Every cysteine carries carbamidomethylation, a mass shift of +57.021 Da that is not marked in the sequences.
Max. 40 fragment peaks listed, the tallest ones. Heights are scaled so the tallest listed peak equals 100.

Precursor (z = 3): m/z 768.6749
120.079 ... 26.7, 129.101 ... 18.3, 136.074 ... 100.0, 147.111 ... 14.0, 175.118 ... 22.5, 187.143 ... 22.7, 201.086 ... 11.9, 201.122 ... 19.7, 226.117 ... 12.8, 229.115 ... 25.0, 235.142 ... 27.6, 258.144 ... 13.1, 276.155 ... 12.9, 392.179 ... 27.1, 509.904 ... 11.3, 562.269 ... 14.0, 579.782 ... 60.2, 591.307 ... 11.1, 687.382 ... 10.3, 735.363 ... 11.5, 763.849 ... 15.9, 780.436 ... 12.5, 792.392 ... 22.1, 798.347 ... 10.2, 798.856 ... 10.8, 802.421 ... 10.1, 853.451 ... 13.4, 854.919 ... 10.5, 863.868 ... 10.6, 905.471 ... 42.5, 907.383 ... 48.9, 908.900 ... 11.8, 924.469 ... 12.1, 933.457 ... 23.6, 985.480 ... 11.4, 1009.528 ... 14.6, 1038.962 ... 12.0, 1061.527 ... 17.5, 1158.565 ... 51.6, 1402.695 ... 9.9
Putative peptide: LDYVSMMCNEHAYVMAIEK - 99%
Elemental formula: C99H154N24O31S4
Theoretical neutral mass: 2303.0095 Da
Precursor error: -2.9 ppm
Matched intensity: 42%
Bond coverage: 11 of 18
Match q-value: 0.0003
Peak annotations: 129.101: y1-H2O, 136.074: immonium Y, 147.111: y1, 201.122: a2, 229.115: b2, 258.144: y2-H2O, 276.155: y2, 392.179: b3, 591.307: y5, 798.347: y13(2+), 853.451: y7, 863.868: y14(2+), 907.383: y15(2+), 924.469: y8, 1061.527: y9

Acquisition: The digest was prepared with trypsin. These are HCD spectra acquired on Orbitrap Exploris 480.